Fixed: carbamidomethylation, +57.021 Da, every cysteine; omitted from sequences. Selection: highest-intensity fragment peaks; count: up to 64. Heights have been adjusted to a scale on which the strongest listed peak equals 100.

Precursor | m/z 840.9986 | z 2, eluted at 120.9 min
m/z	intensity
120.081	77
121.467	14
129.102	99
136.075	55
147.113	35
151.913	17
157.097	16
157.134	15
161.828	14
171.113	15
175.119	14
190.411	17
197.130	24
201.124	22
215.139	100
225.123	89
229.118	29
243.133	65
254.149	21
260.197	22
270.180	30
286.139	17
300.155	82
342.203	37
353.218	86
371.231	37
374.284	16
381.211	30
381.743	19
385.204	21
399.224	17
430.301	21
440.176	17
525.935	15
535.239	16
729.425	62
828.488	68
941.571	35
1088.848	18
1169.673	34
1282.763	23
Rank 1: ELGVIDILVNNAGIIK (confident)
PTMs: none
Elemental formula: C76H133N19O23
Precursor error: +0.3 ppm
Share of listed intensity explained: 68%
Bond coverage: 10 of 15
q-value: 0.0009
Neutral mass: 1679.983 Da
Order not shown by the fragments: E1-L2, D6-I7, N10-A12, G13-I14
Fragment matches: a2 at 215.14, y1-18 at 129.10, b2-18 at 225.12, b3 at 300.16, y8 at 828.49, b2 at 243.13, y7 at 729.43, int. IDI at 342.20, a4 at 371.23, y9 at 941.57, y1 at 147.11, y11 at 1169.67, b4-18 at 381.21, int. LGV at 270.18, int. ID at 229.12, y12 at 1282.76, int. ID-28 at 201.12, y2 at 260.20, int. GVID at 385.20, y4 at 430.30, b4 at 399.22, int. GV at 157.10, int. LG at 171.11

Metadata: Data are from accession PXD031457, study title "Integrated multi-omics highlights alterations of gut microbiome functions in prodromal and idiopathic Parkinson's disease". Conditions of this sample: organism: human gut metagenome; material: feces. The protease here was trypsin. Measured on Q Exactive HF.